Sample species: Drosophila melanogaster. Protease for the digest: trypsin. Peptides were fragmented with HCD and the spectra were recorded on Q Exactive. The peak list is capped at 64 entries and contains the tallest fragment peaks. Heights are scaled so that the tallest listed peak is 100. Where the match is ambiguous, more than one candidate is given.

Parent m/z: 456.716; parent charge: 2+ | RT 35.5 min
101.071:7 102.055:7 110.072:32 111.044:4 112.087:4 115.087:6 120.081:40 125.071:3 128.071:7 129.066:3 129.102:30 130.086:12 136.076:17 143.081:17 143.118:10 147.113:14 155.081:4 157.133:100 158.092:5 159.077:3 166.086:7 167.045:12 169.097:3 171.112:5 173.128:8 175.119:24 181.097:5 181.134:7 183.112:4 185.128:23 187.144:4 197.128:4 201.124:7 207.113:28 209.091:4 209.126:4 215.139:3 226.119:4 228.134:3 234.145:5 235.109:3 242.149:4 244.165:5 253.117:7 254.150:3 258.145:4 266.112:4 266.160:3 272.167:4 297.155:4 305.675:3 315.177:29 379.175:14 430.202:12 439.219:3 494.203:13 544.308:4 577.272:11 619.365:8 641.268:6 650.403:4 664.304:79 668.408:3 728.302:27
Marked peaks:
mz,ion
175.119,y_1
379.175,y_3
494.203,y_4
641.268,y_5
728.302,y_6
185.128,b_2
158.092,y_1-NH3
315.177,y_3-CH4SO
430.202,y_4-CH4SO
577.272,y_5-CH4SO
664.304,y_6-CH4SO
254.150,b_3-H2O
157.133,a_2
244.165,a_3
112.087,immonium R-NH3
120.081,immonium F
Candidates, best first:
  AISFDGM[+15.9949]R [99%]
Mods: oxidation on M7
Theoretical neutral mass: 911.4171 Da
Intensity explained: 53%
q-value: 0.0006
Protein: 5'-3' exoribonuclease 2 homolog (Rat1, Q9VM71)
Position in protein: 689-696
Species: Drosophila melanogaster
Stretches of unproven order: A1-I2, G6-M7